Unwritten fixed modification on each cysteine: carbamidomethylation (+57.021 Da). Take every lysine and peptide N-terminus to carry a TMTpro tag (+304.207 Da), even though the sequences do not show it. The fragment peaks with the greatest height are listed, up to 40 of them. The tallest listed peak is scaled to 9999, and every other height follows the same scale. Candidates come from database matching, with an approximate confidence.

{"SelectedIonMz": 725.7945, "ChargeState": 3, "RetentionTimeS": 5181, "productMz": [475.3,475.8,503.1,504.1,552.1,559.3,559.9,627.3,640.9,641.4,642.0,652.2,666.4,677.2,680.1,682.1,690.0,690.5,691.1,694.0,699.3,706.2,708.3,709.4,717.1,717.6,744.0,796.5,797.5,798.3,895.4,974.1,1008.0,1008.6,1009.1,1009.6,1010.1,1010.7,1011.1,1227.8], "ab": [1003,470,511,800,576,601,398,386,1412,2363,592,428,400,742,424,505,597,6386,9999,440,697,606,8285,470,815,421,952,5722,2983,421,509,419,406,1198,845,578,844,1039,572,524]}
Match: VKLPAYVPFTK (0.99)
PTMs: only the fixed ones
Calculated mass: 2174.3649 Da
Matched intensity: 35%
Bond coverage: 6 of 10
Precursor neutral mass: 2174.362 Da
Annotation:
b3(2+)	475.3
y2	552.1
b5(2+)	559.3
b6(2+)	640.9
b7(2+)	690.5
y3	699.3
y4	796.5
y4 M+1	797.5
y5	895.4

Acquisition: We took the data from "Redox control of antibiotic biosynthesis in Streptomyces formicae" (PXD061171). Organism of origin: Streptomyces formicae. Sample conditions: material: whole-cell biomass; medium: SFM agar; time: 5 days growth. Protease used: trypsin. The spectra come from Orbitrap Eclipse, and fragmentation was by CID. Fragment masses are of low resolution, good to about 0.5 m/z.